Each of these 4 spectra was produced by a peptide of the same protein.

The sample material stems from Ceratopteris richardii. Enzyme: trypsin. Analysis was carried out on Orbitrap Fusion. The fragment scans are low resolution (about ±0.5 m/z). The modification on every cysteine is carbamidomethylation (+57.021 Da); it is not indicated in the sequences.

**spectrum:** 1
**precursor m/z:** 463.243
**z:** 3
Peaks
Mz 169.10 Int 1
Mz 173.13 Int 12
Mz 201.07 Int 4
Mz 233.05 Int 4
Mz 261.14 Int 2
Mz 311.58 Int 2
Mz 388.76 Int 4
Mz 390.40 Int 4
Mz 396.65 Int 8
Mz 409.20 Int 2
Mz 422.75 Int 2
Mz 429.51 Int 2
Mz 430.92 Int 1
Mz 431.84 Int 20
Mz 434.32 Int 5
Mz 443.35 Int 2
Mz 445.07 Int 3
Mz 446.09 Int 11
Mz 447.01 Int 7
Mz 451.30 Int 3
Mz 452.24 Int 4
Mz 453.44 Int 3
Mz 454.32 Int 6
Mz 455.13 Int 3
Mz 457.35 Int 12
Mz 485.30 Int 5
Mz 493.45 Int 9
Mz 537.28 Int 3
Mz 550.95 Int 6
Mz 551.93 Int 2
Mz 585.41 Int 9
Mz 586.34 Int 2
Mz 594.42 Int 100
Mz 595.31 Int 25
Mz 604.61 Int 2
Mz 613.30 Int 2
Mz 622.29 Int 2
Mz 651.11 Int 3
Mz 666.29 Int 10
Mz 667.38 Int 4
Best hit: SLSDHLLHFYR
Est. probability: 99%
Other contenders: n/a
Fragment annotation: 173.13 [a2] | 201.07 [b2] | 452.24 [b8^2] | 457.35 [precursor-18^3] | 485.30 [y3] | 493.45 [y7^2] | 550.95 [y8^2] | 585.41 [y9-18^2] | 594.42 [y9^2] | 651.11 [y10^2]

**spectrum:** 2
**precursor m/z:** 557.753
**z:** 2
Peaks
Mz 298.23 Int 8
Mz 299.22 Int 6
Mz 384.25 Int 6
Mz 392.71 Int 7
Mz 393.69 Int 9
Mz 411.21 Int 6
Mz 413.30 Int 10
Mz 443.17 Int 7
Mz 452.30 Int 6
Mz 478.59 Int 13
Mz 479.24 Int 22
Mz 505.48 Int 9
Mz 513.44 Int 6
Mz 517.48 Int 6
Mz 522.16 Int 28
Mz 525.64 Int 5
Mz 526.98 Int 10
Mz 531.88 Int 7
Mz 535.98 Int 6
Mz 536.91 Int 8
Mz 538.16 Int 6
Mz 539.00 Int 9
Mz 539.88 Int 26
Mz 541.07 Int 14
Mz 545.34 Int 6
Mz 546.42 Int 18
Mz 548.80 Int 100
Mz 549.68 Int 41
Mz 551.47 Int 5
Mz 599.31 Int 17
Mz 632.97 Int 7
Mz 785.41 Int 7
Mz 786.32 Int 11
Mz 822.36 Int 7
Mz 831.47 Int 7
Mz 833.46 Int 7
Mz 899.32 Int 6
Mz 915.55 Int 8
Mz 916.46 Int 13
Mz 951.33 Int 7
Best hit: ASGNWM[+15.9949]YAAK
Est. probability: 99%
Other contenders: n/a
Fragment annotation: 452.30 [y4] | 478.59 [y8^2] | 522.16 [y9^2] | 548.80 [precursor-18^2] | 599.31 [y5] | 785.41 [y6] | 899.32 [y7] | 951.33 [b9-17]

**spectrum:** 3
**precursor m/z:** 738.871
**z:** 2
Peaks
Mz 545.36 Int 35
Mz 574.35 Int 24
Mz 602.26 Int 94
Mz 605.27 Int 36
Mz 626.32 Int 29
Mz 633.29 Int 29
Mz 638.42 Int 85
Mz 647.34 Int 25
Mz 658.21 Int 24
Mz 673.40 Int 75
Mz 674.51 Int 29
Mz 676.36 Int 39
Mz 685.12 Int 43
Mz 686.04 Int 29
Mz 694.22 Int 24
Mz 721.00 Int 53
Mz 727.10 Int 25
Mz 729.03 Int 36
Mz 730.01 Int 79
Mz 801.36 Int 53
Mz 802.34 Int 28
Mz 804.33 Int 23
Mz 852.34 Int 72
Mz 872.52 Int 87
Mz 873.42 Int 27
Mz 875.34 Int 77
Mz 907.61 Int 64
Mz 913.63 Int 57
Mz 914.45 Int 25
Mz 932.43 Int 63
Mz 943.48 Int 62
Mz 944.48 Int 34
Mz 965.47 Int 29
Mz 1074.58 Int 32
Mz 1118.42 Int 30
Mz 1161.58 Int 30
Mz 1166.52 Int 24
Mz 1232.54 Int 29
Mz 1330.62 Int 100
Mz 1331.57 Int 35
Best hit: DSLSMAAQAGGELVK
Est. probability: 99%
Other contenders: n/a
Fragment annotation: 545.36 [y5] | 602.26 [y6] | 605.27 [b6] | 658.21 [b7-18] | 673.40 [y7] | 674.51 [y7 isotope] | 676.36 [b7] | 730.01 [precursor-18^2] | 801.36 [y8] | 802.34 [y8 isotope] | 804.33 [b8] | 872.52 [y9] | 873.42 [y9 isotope] | 875.34 [b9] | 932.43 [b10] | 943.48 [y10] | 944.48 [y10 isotope] | 1074.58 [y11] | 1118.42 [b12] | 1161.58 [y12] | 1330.62 [b14] | 1331.57 [b14 isotope]

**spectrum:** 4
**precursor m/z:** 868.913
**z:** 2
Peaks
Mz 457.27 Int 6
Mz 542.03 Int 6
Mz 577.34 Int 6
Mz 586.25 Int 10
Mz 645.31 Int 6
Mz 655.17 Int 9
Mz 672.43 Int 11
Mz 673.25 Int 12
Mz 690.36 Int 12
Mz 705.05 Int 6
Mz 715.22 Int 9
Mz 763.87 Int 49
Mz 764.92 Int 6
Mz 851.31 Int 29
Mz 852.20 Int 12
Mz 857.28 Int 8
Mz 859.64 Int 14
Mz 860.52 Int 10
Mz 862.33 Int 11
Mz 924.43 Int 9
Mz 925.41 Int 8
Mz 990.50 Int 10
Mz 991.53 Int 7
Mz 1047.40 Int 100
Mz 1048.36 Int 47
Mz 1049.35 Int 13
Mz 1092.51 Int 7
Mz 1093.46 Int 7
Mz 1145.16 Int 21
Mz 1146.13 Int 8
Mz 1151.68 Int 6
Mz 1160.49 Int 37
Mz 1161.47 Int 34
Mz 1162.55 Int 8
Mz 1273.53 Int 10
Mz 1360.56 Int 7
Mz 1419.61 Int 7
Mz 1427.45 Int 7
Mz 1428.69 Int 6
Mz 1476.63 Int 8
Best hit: FNDSLLGQFEEFYK
Est. probability: 99%
Other contenders: n/a
Fragment annotation: 457.27 [y3] | 577.34 [b5] | 586.25 [y4] | 673.25 [b6-17] | 690.36 [b6] | 715.22 [y5] | 857.28 [b8-18] | 859.64 [precursor-18^2] | 862.33 [y6] | 990.50 [y7] | 991.53 [y7 isotope] | 1047.40 [y8] | 1048.36 [y8 isotope] | 1160.49 [y9] | 1161.47 [y9 isotope] | 1273.53 [y10] | 1360.56 [y11] | 1427.45 [b12]

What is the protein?
phosphoribosylformylglycinamidine synthase (KP509_32G050500, A0A8T2QUX2).

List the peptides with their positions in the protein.
SLSDHLLHFYR (85-95), ASGNWMYAAK (851-860), DSLSMAAQAGGELVK (891-905), FNDSLLGQFEEFYK (1224-1237).

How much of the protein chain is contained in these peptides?
Residue count: 50 covered of 1422 total (4%).